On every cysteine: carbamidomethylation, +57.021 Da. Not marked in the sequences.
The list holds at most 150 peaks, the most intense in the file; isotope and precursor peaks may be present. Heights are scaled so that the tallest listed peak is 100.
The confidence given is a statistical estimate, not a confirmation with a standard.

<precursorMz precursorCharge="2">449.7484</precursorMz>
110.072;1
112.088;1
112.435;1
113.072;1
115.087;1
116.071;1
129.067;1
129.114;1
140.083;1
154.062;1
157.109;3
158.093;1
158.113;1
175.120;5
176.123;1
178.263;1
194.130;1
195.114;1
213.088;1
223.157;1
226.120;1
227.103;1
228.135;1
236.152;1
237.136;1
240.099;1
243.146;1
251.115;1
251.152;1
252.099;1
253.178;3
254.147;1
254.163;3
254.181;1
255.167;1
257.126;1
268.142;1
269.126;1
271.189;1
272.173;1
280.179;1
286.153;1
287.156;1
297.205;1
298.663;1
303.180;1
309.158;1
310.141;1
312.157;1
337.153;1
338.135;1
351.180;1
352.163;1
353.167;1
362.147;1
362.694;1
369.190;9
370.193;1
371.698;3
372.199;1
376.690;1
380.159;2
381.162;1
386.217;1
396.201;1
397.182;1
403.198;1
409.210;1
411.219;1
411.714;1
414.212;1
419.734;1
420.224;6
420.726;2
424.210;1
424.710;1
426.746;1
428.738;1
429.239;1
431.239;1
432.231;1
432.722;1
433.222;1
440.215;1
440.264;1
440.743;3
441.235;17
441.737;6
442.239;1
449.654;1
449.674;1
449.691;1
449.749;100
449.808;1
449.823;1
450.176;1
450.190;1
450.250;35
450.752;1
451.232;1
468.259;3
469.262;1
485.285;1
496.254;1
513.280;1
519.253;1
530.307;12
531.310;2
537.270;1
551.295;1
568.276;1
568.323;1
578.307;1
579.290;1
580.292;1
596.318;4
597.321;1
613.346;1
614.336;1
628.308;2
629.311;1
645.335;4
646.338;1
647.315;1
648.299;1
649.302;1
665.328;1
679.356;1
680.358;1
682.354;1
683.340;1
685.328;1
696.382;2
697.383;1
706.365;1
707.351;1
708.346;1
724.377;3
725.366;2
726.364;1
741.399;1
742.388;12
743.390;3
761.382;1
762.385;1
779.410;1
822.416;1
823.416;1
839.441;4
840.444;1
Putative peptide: RPDVQQR (confidence 0.99)
Calculated mass: 897.4781 Da; Mass error: +4.7 ppm; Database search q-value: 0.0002; Source protein: Large ribosomal subunit protein uL30 (rpmD, Q2K9J8); Protein's organism: Rhizobium etli; Observed mass: 897.482 Da; Stretches of unproven order: none
Explained peaks: 449.749: p++, 441.235: p-NH3++, 742.388: y6, 530.307: y4, 369.190: b3, 441.737: p-NH3++ 13C, 175.120: y1, 596.318: b5, 645.335: y5, 468.259: b4, 743.390: y6 13C, 157.109: y1-H2O, 254.163: b2, 440.743: p-H2O++, 724.377: b6, 371.698: y6++, 628.308: y5-NH3, 531.310: y4 13C, 696.382: a6, 725.366: y6-NH3, 286.153: y2-NH3, 158.093: y1-NH3, 112.088: immonium R-NH3, 352.163: b3-NH3, 370.193: b3 13C, 707.351: b6-NH3, 646.338: y5 13C, 597.321: b5 13C, 579.290: b5-NH3, 431.239: y3, 372.199: y6++ 13C, 351.180: b3-H2O, 303.180: y2, 629.311: y5-NH3 13C, 697.383: a6 13C, 469.262: b4 13C, 237.136: b2-NH3, 298.663: b5++, 568.323: a5, 213.088: int. PD, 726.364: y6-NH3 13C, 442.239: p-NH3++ 13C2, 513.280: y4-NH3, 414.212: y3-NH3, 226.120: b4-NH3++, 255.167: b2 13C, 176.123: y1 13C, 578.307: b5-H2O, 440.264: a4, 312.157: int. PDV, 580.292: b5-NH3 13C, 440.215: int. PDVQ, 158.113: y1-H2O 13C, 362.694: b6++, 257.126: int. QQ, 353.167: b3-NH3 13C, 236.152: b2-H2O, 287.156: y2-NH3 13C, 706.365: b6-H2O, 129.114: a1, 228.135: int. VQ, 568.276: int. PDVQQ

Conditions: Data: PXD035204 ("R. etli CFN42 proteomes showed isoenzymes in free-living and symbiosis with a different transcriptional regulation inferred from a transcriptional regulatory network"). The sample under study is from Rhizobium etli CFN 42. Protein digestion was performed with trypsin. Run on LTQ, fragmented with HCD.